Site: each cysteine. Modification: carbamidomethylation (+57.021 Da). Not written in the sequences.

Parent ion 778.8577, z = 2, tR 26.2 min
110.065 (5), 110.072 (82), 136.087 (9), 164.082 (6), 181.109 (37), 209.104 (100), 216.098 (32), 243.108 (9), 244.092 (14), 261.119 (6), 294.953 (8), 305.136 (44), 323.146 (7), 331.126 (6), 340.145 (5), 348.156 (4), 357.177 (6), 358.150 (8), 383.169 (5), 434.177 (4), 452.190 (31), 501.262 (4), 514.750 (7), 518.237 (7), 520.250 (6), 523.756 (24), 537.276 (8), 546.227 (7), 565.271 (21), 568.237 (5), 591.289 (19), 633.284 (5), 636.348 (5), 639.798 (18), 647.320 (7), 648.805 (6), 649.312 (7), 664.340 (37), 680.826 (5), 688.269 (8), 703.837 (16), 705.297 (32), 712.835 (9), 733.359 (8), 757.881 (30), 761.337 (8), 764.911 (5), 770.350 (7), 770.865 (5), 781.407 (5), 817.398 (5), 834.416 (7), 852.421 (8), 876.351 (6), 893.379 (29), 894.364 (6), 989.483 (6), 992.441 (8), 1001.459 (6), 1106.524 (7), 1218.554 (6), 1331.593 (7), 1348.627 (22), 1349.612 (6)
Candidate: HANELVSTHGYSQN
Confidence: high, 99%
Not ruled out: none
Molecular formula: C65H97N21O24
Explained intensity: 80%
Protein match: Fizzy-related protein homolog (FZR1, Q9UM11)
Measured neutral mass: 1555.701 Da
Assigned peaks:
y2: 261.119
y3: 348.156
y5: 568.237
y6: 705.297
y8: 893.379
y9: 992.441
y12: 1348.627
b2: 209.104
b3: 323.146
b4: 452.190
b5: 565.271
b6: 664.340
b8: 852.421
b9: 989.483
b10²⁺: 523.756
b12²⁺: 648.805
b13²⁺: 712.835
y2-H2O: 243.108
y2-NH3: 244.092
y3-NH3: 331.126
y6-NH3: 688.269
y8-NH3: 876.351
y12-NH3: 1331.593
b3-H2O: 305.136
b4-H2O: 434.177
b6-NH3: 647.320
b7-H2O: 733.359
b8-H2O: 834.416
b10-H2O²⁺: 514.750
b12-H2O²⁺: 639.798
b13-H2O²⁺: 703.837
a2: 181.109
a5: 537.276
a6: 636.348
precursor-NH3²⁺: 770.350
SQ internal: 216.098
NEL internal: 357.177
HGY internal: 358.150
STHG internal: 383.169
imm(H): 110.072
b12²⁺ 13C: 649.312

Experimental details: The biological material was derived from Homo sapiens. Fragmentation was carried out by HCD.